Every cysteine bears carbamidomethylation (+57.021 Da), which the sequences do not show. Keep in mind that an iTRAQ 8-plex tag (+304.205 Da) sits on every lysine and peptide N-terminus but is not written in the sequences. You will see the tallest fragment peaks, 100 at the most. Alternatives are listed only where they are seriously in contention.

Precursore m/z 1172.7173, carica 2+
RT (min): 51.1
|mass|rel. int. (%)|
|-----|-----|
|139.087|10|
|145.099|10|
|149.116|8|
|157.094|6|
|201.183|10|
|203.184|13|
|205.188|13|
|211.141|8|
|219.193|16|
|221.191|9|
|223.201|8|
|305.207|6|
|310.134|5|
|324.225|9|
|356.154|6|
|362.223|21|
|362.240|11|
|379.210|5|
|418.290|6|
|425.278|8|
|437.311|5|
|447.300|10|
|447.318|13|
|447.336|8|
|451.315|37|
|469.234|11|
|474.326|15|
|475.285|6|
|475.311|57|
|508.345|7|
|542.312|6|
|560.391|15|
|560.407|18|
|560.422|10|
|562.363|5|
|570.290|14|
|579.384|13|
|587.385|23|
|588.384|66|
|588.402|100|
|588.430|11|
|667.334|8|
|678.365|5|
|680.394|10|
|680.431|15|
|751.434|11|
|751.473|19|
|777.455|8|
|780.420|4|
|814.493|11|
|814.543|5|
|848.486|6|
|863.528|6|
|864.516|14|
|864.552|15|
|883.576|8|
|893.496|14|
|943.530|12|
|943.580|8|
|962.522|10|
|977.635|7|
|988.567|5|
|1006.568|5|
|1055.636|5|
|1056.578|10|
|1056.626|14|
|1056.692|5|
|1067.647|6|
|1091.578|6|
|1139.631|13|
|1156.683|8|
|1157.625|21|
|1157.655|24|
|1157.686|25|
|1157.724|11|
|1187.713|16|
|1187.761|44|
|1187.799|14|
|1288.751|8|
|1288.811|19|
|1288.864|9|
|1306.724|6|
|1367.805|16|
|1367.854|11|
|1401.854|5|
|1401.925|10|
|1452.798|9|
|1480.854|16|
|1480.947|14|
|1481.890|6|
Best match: GLLPEELTPLILATQK (confidence 0.99)
Chemical formula: C94[13C]14H186N24[15N]2O30; Monoisotopic mass: 2343.4239 Da; Explained intensity: 40%; Organism: Felis catus; Measured neutral mass: 2343.420 Da
Assigned peaks: y1 = 451.315, y2 = 579.384, y3 = 680.431, y4 = 751.473, y5 = 864.552, y6 = 977.635, y8 = 1187.761, y9 = 1288.811, y10 = 1401.925, b1 = 362.240, b2 = 475.311, b3 = 588.402, b5 = 814.493, b6 = 943.530, b7 = 1056.626, b8 = 1157.686, b10 = 1367.805, a2 = 447.318, a3 = 560.407, LTPL internal = 425.278, PLIL internal = 437.311, PEELTP internal = 667.334

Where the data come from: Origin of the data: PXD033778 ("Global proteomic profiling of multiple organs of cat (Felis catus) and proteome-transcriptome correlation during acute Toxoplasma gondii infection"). Sample from Felis catus. Sample conditions: time: 7 days post-infection. Digestion was done with trypsin. The peptides were measured on TripleTOF 5600.